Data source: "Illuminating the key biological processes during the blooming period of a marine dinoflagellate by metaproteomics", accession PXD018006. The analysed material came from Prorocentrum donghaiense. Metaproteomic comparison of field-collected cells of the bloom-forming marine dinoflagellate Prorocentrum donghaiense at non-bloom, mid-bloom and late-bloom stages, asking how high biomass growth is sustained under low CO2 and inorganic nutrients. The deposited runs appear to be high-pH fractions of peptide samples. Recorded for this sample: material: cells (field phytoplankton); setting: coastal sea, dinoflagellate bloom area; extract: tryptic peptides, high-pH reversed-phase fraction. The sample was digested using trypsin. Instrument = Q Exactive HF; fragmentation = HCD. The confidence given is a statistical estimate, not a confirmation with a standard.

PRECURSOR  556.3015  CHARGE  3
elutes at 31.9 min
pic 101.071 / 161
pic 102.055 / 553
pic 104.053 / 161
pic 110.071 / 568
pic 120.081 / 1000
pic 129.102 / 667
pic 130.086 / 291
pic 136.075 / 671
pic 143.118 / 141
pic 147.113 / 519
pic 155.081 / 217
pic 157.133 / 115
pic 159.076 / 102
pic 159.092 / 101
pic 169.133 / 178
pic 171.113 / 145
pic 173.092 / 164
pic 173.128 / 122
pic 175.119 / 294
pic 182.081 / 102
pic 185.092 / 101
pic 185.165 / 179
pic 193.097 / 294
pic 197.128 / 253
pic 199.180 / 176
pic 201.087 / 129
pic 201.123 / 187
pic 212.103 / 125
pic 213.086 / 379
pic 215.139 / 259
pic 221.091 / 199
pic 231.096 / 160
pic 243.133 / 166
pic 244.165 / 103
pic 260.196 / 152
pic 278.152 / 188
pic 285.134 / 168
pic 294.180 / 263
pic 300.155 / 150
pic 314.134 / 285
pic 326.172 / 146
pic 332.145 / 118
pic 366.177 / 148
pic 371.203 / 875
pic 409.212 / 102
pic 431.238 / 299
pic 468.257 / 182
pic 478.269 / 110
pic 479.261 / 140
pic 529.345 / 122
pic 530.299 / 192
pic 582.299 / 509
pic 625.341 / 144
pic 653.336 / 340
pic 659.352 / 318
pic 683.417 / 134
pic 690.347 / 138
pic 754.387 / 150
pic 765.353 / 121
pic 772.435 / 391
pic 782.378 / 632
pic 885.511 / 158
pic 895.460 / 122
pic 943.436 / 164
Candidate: RVDPNAEIIEVHFK, high
Modifications: none
Chemical formula: C75H119N21O22
Calculated mass: 1665.8839 Da
Mass error: -0.7 ppm
Matched intensity: 62%
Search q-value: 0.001
Neutral mass: 1665.883 Da
Order taken from the database: R1-D3, E10-V11
Fragment matches:
pic 101.071 / 161 unknown
pic 102.055 / 553 Imm-E
pic 104.053 / 161 unknown
pic 110.071 / 568 Imm-H
pic 120.081 / 1000 b2-NH3^2
pic 129.102 / 667 y1-H2O
pic 130.086 / 291 y1-NH3
pic 136.075 / 671 unknown
pic 143.118 / 141 unknown
pic 147.113 / 519 y1
pic 155.081 / 217 unknown
pic 157.133 / 115 unknown
pic 159.076 / 102 unknown
pic 159.092 / 101 unknown
pic 169.133 / 178 unknown
pic 171.113 / 145 unknown
pic 173.092 / 164 AE-CO internal
pic 173.128 / 122 unknown
pic 175.119 / 294 unknown
pic 182.081 / 102 unknown
pic 185.092 / 101 DP-CO internal
pic 185.165 / 179 unknown
pic 193.097 / 294 unknown
pic 197.128 / 253 unknown
pic 199.180 / 176 unknown
pic 201.087 / 129 AE internal
pic 201.123 / 187 unknown
pic 212.103 / 125 PN internal
pic 213.086 / 379 DP internal
pic 215.139 / 259 EI-CO internal
pic 221.091 / 199 unknown
pic 231.096 / 160 unknown
pic 243.133 / 166 EI internal
pic 244.165 / 103 unknown
pic 260.196 / 152 unknown
pic 278.152 / 188 unknown
pic 285.134 / 168 HF internal
pic 294.180 / 263 y2
pic 300.155 / 150 unknown
pic 314.134 / 285 unknown
pic 326.172 / 146 unknown
pic 332.145 / 118 unknown
pic 366.177 / 148 EVH internal
pic 371.203 / 875 b3
pic 409.212 / 102 unknown
pic 431.238 / 299 y3
pic 468.257 / 182 b4
pic 478.269 / 110 unknown
pic 479.261 / 140 IEVH internal
pic 529.345 / 122 unknown
pic 530.299 / 192 unknown
pic 582.299 / 509 b5
pic 625.341 / 144 a6
pic 653.336 / 340 b6
pic 659.352 / 318 y5
pic 683.417 / 134 unknown
pic 690.347 / 138 unknown
pic 754.387 / 150 a7
pic 765.353 / 121 b7-NH3
pic 772.435 / 391 y6
pic 782.378 / 632 b7
pic 885.511 / 158 y7
pic 895.460 / 122 b8
pic 943.436 / 164 unknown